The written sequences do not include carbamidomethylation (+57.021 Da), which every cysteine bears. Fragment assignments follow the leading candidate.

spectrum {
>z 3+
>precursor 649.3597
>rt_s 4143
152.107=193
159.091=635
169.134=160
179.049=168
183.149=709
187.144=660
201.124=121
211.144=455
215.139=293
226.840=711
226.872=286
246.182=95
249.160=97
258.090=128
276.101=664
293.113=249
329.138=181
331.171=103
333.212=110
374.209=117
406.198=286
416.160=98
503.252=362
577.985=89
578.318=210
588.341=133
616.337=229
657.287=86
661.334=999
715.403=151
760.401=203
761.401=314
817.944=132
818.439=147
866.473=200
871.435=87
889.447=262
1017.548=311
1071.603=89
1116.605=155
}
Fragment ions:
- 187.144: a2
- 215.139: b2
- 246.182: y2
- 331.171: y6 2+
- 333.212: y3
- 374.209: PLY internal
- 406.198: LYE internal
- 416.160: PCAS internal
- 503.252: PLYE internal
- 577.985: y15 3+
- 588.341: b5
- 616.337: PLYEL internal
- 661.334: y6
- 715.403: PLYELV internal
- 760.401: y7
- 761.401: y13 2+
- 817.944: y14 2+
- 818.439: y14 2+ isotope
- 866.473: y15 2+
- 871.435: y8-H2O
- 889.447: y8
- 1017.548: y9
- 1116.605: y10
Call: LTPLYELVKEVPCASVK
Certainty: almost certain, 99%
Mods: only the fixed ones | Elemental formula: C89H148N20O26S | Theoretical neutral mass: 1945.0594 Da | Bond coverage: 11 of 16 | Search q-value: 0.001 | Protein match: Complement component C7 (C7, A0A9L0TLN0) | Position in protein: 634-650 | Species: Equus caballus | Observed mass: 1945.057 Da | Residues whose order the peaks leave open: L1-T2, E6-L7, P12-A14, V16-K17

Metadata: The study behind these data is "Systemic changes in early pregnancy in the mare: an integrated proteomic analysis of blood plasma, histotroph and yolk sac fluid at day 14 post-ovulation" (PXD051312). Sample species: Equus caballus. Sample conditions: health: non-pregnant; time: day 14 post-ovulation. Protease used: trypsin. Spectra were acquired by HCD fragmentation.